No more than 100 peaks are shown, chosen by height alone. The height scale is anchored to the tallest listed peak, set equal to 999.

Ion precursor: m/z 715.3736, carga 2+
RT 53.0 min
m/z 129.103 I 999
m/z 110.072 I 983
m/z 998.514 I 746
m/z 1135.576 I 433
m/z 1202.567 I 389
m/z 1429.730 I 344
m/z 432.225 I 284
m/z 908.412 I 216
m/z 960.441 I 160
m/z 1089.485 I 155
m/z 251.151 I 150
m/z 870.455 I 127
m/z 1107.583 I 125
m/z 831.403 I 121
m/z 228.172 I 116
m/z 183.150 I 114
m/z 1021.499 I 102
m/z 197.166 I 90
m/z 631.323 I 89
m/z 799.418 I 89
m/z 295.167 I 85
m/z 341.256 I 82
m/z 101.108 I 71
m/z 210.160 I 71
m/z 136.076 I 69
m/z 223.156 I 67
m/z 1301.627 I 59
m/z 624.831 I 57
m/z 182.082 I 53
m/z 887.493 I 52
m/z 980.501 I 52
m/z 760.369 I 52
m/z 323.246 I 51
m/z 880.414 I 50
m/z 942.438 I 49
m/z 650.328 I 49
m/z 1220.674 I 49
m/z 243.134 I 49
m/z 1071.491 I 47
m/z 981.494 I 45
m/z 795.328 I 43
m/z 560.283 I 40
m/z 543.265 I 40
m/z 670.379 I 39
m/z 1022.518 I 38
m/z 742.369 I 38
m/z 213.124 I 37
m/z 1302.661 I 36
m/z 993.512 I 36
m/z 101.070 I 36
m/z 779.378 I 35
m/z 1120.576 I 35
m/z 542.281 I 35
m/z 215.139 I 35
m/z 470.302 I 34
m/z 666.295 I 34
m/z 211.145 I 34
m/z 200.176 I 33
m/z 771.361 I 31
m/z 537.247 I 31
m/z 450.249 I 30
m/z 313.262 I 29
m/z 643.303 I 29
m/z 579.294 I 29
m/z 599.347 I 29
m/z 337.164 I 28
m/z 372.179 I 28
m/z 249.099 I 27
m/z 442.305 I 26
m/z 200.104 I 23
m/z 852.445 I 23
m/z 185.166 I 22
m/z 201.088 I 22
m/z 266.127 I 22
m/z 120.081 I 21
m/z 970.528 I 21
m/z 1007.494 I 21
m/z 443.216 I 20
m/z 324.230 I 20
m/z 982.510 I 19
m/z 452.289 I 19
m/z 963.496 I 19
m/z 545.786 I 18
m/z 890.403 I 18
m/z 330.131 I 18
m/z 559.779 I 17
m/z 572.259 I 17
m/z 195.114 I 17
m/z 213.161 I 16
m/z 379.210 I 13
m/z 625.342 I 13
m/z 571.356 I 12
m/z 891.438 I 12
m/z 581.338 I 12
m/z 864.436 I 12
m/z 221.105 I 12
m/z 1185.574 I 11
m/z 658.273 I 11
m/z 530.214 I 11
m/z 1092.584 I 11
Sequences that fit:
- KVLEEAEAQHLY (near certain)
Elemental formula: C64H100N16O21; Calculated monoisotopic mass: 1428.7249 Da; Error: +5.4 ppm; Bonds covered: 11 of 11; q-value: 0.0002; Source protein: Poly(ADP-ribose) glycohydrolase (PARG, Q86W56); Residues: 579-590; Measured neutral mass: 1428.733 Da; Order not fixed by the main ion series: none
Fragment matches: 101.07 [imm. Q], 101.11 [a1], 110.07 [imm. H], 136.08 [imm. Y], 182.08 [y1], 185.17 [int(VL-CO)], 200.10 [int(AQ)], 200.18 [a2], 201.09 [int(EA)], 210.16 [b2-H2O], 211.15 [b2-NH3], 213.16 [int(VL)], 215.14 [int(LE-CO)], 223.16 [int(HL-CO)], 228.17 [b2], 243.13 [int(LE)], 251.15 [int(HL)], 266.13 [int(QH)], 295.17 [y2], 313.26 [a3], 323.25 [b3-H2O], 324.23 [b3-NH3], 330.13 [int(EEA)], 337.16 [int(AQH)], 341.26 [b3], 372.18 [y6-NH3^2], 379.21 [int(QHL)], 432.23 [y3], 442.31 [a4], 443.22 [int(LEEA)], 450.25 [int(AQHL)], 452.29 [b4-H2O], 470.30 [b4], 543.27 [y4-NH3], 559.78 [b10-NH3^2], 560.28 [y4], 581.34 [b5-H2O], 599.35 [b5], 624.83 [b11^2], 631.32 [y5], 670.38 [b6], 760.37 [y6], 799.42 [b7], 831.40 [y7], 852.45 [b8-H2O], 870.46 [b8], 942.44 [y8-H2O], 960.44 [y8], 970.53 [a9], 980.50 [b9-H2O], 998.51 [b9], 1071.49 [y9-H2O], 1089.49 [y9], 1107.58 [a10], 1135.58 [b10], 1202.57 [y10], 1301.63 [y11], 1429.73 [p]

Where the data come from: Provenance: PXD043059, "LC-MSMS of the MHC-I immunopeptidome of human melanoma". Taxonomy: Homo sapiens. The sample: extract: MHC class I immunoprecipitated peptides. The analysis was done without digesting the sample with a protease. The experiment used orbitrap as its mass spectrometer.